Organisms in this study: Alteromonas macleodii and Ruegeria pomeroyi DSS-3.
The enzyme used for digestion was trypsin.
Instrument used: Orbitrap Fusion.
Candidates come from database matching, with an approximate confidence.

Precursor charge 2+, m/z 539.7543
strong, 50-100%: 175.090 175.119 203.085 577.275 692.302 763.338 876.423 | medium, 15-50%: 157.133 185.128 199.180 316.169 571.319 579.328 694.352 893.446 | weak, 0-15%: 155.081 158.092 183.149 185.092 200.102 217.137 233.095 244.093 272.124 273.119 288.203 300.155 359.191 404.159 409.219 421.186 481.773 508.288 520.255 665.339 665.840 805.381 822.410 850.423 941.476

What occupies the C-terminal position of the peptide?
R, that is, arginine.

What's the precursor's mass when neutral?
1077.494 Da = 2 × (m/z − 1.00728).

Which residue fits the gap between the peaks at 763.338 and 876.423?
The spacing of 113.085 matches leucine or isoleucine (L/I), whose residue mass is 113.084.

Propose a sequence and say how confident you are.
AMLADGVMDR
Certainty: 0.99
Not ruled out: -

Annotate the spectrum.
y7: 763.338
y5: 577.275
b2: 203.085
a2: 175.090
y8: 876.423
y6: 692.302
y1: 175.119
internal-LA-CO: 157.133
internal-LA: 185.128
b3: 316.169
y3: 421.186
y3-NH3: 404.159
y2-NH3: 273.119
y1-NH3: 158.092
internal-LAD: 300.155
y4: 520.255
internal-ADG: 244.093
internal-DGV: 272.124

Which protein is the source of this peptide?
Amidohydrolase family protein (SPO2809, Q5LPN9, Ruegeria pomeroyi), residues 146 to 155.

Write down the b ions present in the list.
b2 and b3.